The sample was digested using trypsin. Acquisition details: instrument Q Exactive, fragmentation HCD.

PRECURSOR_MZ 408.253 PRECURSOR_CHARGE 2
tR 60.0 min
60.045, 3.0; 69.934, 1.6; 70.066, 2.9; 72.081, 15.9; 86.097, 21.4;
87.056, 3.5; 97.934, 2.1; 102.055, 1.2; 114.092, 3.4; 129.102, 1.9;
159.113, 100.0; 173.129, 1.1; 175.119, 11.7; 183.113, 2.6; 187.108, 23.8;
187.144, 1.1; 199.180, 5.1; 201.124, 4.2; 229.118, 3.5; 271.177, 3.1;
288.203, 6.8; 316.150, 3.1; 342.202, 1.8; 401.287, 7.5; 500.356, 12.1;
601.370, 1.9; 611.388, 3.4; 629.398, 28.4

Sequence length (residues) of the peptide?
Number of residues: 7.

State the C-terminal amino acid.
R = arginine.

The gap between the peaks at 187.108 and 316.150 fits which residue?
The gap amounts to 129.042; the matching residue is glutamate (E) at residue mass 129.043.

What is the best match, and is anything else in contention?
SVEVILR [99%]

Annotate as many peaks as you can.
[(60.05, "a1"), (72.08, "immonium V"), (86.10, "immonium L/I"), (102.06, "immonium E"), (159.11, "a2"), (175.12, "y1"), (187.11, "b2"), (201.12, "int. VE-CO"), (229.12, "int. VE"), (271.18, "y2-NH3"), (288.20, "y2"), (316.15, "b3"), (342.20, "int. EVI"), (401.29, "y3"), (500.36, "y4"), (611.39, "y5-H2O"), (629.40, "y5")]

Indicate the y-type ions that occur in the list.
y1, y2, y3, y4 and y5.

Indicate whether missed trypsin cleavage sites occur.
There are none.

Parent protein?
DNA replication licensing factor MCM6 (NEMVEDRAFT_v1g192492, A7SQR1), residues 217 to 223.